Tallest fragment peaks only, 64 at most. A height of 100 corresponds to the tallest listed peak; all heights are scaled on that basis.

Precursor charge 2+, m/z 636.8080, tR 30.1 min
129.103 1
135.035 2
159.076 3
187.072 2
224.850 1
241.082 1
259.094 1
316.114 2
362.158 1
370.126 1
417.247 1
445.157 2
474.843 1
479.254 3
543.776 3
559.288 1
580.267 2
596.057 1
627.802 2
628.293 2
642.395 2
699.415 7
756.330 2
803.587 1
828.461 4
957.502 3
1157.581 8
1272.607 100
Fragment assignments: 1272.607 p; 1157.581 y10; 699.415 y6; 828.461 y7; 957.502 y8; 543.776 y9²⁺; 159.076 a2; 479.254 y8²⁺; 642.395 y5; 628.293 p-NH3²⁺; 187.072 b2; 316.114 b3; 627.802 p-H2O²⁺; 445.157 b4; 417.247 y3
Sequence: DAEEEGPKREL (prob. 99%)
Molecular formula: C52H85N15O22; Monoisotopic mass: 1271.5994 Da; Protein match: Ribosome quality control complex subunit TCF25 (TCF25, Q9BQ70); Location: 33-43; Organism: Homo sapiens; Observed mass: 1271.601 Da; Order taken from the database: P7-K8, R9-L11

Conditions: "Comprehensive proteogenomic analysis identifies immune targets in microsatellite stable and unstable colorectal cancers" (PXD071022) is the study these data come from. Organism(s): Homo sapiens. Experimental condition: material: primary tumor tissue (rectum); clinical group: rectum adenocarcinoma; extract: HLA class I peptides (W6/32 immunoprecipitation). The samples were not digested with a protease. MS instrument: Orbitrap Ascend.